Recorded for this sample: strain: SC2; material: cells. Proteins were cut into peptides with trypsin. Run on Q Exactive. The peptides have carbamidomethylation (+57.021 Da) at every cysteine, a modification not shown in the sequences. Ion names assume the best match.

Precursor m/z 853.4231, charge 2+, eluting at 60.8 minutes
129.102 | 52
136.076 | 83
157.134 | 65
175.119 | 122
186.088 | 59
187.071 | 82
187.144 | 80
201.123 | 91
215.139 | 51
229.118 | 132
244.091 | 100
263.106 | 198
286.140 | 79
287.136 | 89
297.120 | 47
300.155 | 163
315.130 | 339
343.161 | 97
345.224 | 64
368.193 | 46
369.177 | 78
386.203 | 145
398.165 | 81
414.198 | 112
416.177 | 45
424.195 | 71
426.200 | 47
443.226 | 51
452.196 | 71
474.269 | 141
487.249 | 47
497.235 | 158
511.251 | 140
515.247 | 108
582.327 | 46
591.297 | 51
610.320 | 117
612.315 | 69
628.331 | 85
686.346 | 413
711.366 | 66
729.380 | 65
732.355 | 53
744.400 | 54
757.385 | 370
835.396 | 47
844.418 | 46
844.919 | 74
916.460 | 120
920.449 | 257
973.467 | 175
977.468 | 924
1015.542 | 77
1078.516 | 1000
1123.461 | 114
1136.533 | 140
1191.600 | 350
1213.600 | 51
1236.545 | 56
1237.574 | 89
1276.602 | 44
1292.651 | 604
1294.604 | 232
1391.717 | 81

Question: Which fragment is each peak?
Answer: 136.076 = imm(Y); 175.119 = y(1)+; 186.088 = b(3)+; 187.071 = internal GE; 187.144 = internal TL-CO; 201.123 = internal VT; 215.139 = internal TL; 229.118 = internal EV; 244.091 = internal GGE; 286.140 = internal GEV; 287.136 = a(4)+; 297.120 = b(4)-H2O+; 300.155 = internal EAV; 315.130 = b(4)+; 343.161 = internal GGEV; 345.224 = y(3)+; 386.203 = a(5)+; 414.198 = b(5)+; 474.269 = y(4)+; 487.249 = a(6)+; 497.235 = b(6)-H2O+; 515.247 = b(6)+; 610.320 = b(7)-H2O+; 628.331 = b(7)+; 686.346 = y(6)+; 711.366 = b(8)-H2O+; 729.380 = b(8)+; 757.385 = y(7)+; 844.418 = precursor-H2O++; 844.919 = precursor-H2O++ 13C; 920.449 = y(8)+; 977.468 = y(9)+; 1078.516 = y(10)+; 1191.600 = y(11)+; 1292.651 = y(12)+; 1391.717 = y(13)+

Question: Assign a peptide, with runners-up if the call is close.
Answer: AGGEVTLTGYAPDEAVR, probability 99%